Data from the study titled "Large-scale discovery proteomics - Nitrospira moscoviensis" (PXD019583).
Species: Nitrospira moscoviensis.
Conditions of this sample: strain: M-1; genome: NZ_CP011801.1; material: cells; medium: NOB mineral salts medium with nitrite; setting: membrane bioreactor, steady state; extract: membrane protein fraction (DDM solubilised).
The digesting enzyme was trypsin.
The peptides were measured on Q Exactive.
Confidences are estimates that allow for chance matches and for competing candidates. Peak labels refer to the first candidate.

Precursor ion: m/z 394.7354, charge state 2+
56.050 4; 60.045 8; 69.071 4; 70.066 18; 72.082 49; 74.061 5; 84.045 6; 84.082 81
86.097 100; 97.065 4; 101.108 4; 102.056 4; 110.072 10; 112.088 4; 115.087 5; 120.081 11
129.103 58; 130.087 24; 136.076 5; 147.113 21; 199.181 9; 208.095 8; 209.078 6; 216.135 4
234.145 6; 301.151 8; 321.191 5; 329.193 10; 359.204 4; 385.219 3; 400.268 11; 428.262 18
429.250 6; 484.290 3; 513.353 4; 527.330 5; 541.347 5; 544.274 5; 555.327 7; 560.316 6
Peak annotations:
  147.113 y1
  234.145 y2
  385.219 b3
  484.290 b4
  555.327 b5
  129.103 y1-H2O
  130.087 y1-NH3
  216.135 y2-H2O
  527.330 a5
  60.045 immonium S
  72.082 immonium V
  84.045 immonium E-H2O
  84.082 immonium K-NH3
  101.108 immonium K
  102.056 immonium E
  112.088 immonium R-NH3
Assignment: VREVASK
Confidence in the match: 0.95
PTMs: none
Formula: C33H61N11O11
Monoisotopic mass: 787.4552 Da
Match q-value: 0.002
Measured neutral mass: 787.456 Da
Cleavage: one end was not made by the enzyme